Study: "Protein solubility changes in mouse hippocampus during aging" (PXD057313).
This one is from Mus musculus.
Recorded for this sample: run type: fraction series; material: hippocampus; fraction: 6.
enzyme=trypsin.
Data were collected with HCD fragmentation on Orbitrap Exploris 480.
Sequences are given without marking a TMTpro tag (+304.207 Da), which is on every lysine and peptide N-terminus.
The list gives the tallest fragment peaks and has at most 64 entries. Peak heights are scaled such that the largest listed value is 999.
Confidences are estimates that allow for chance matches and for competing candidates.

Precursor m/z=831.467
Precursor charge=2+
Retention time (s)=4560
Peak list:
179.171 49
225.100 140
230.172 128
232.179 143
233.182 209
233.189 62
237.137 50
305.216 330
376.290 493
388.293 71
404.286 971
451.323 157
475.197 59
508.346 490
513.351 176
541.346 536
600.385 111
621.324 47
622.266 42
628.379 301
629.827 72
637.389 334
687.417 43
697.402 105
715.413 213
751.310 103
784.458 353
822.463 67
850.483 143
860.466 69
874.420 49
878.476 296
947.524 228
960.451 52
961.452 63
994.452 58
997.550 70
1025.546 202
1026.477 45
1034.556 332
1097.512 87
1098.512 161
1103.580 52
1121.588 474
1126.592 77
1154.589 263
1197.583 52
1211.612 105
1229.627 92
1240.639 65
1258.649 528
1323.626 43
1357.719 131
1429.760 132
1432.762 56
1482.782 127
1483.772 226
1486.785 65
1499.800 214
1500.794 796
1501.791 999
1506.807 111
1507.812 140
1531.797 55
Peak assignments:
225.100 → internal-HS
305.216 → cleaved tag
376.290 → a1
404.286 → b1
451.323 → y1
475.197 → internal-HSSY
508.346 → y2
513.351 → a2
541.346 → b2
600.385 → a3
628.379 → b3
629.827 → y8++
637.389 → y3
687.417 → a4
697.402 → b4-H2O
715.413 → b4
784.458 → y4
822.463 → prec-H2O++
850.483 → a5
860.466 → b5-H2O
878.476 → b5
947.524 → y5
997.550 → a6
1025.546 → b6
1034.556 → y6
1103.580 → y7-H2O
1121.588 → y7
1126.592 → a7
1154.589 → b7
1211.612 → b8
1240.639 → y8-H2O
1258.649 → y8
Possible identities:
1. VHSSYFEGK 0.99
PTMs: only the fixed ones
Elemental formula: C64[13C]14H118N14[15N]4O21
Theoretical neutral mass: 1660.9070 Da
Cleavages seen: 8 of 8
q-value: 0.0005
From protein: IQ motif and SEC7 domain-containing protein 1 (Iqsec1, Q8R0S2)
Position in protein: 186-194
Taxon: Mus musculus